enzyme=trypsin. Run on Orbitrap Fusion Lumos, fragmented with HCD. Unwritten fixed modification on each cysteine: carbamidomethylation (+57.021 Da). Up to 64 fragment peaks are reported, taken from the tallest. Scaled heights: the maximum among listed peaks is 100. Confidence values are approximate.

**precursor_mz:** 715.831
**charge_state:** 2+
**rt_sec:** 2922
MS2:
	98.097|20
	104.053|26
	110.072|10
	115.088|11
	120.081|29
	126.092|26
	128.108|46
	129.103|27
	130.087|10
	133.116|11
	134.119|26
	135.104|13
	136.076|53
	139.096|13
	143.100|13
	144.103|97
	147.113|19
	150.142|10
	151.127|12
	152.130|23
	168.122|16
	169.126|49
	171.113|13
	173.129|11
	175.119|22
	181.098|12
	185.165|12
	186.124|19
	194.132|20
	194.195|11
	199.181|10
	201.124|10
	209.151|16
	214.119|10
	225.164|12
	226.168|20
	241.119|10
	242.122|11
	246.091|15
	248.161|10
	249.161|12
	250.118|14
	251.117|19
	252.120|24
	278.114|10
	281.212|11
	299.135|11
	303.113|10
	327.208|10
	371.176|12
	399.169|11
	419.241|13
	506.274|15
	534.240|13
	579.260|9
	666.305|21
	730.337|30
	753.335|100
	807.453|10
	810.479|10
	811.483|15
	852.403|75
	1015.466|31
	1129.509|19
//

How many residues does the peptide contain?
A total of 12 residues.

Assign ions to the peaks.
175.119 y1+ +R
419.241 y3+ +PF
506.274 y4+ +S
666.305 y5+ +C
753.335 y6+ +S
852.403 y7+ +V
1015.466 y8+ +Y
1129.509 y9+ +N
171.113 b2+ +LG
579.260 b5+ +MNY
399.169 b4-NH3+
303.113 internal GMN
104.053 imm. M
120.081 imm. F
136.076 imm. Y

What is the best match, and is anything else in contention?
#1 LGMNYVSCSPFR (confidence 0.99)

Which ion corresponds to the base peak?
The identity of the m/z 753.335 peak is y6+: the last 6 residues (SCSPFR), charge 1+.

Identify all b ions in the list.
b2 and b5.

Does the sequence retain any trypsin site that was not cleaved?
None were missed.